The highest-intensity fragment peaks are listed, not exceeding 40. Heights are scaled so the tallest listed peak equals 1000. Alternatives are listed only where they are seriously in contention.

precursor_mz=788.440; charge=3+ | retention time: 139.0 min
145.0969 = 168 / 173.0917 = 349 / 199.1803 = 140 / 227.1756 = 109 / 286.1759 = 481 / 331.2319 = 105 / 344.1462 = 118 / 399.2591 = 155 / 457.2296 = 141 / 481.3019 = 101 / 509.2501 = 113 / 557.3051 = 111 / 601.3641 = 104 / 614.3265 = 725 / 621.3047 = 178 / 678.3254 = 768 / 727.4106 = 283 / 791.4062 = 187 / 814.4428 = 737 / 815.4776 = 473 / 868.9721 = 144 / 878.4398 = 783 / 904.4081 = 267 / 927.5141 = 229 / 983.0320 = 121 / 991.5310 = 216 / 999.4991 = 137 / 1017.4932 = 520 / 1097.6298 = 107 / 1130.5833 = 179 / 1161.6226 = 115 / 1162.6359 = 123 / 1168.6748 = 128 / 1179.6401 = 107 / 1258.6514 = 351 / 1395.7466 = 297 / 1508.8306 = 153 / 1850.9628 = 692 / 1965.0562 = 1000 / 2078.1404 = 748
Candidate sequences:
1) TAIIIDDIIDTAGTITLAAQALK + a sodium ion in place of a proton (+21.982 Da) (site open) 40%
Observed mass: 2362.298 Da
Matched peaks:
1965.0562: y19
2078.1404: y20
286.1759: b3
173.0917: b2
1395.7466: y14
145.0969: a2
399.2591: b4
1508.8306: y15
868.9721: y17++
457.2296: internal-IIDD
983.0320: y19++
344.1462: internal-IDD
331.2319: y3
601.3641: y6

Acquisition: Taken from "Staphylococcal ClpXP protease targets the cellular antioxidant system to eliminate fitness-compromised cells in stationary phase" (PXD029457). The analysed material came from Staphylococcus aureus. The peptides result from digestion with trypsin. The spectra were recorded on Orbitrap Fusion Lumos.